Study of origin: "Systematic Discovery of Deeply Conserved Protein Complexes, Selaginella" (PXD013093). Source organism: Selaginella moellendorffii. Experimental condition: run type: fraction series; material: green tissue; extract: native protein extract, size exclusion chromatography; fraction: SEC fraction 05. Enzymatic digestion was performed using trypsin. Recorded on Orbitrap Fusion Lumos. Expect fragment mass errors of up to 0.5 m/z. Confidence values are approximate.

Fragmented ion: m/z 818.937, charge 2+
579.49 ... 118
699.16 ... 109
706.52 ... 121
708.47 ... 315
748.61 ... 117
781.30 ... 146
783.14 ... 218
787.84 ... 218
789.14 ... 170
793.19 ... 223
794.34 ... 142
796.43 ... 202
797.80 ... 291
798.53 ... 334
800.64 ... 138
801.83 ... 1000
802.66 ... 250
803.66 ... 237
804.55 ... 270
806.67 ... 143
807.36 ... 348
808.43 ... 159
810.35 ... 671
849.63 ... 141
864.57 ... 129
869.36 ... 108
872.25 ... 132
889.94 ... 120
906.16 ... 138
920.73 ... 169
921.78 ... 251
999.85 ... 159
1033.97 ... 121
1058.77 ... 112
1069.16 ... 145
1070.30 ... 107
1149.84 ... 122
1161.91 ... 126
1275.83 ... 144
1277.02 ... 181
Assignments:
810.35 → parent-H2O^2+
807.36 → y7
708.47 → y6
920.73 → y8
808.43 → y7 isotope
1275.83 → y11
1161.91 → y10
579.49 → y5
1058.77 → b9
Putative IDs:
* M(+15.99)TLNQLLVELDGFK	99%
Molecular formula: C73H121N17O23S
Intensity explained: 26%
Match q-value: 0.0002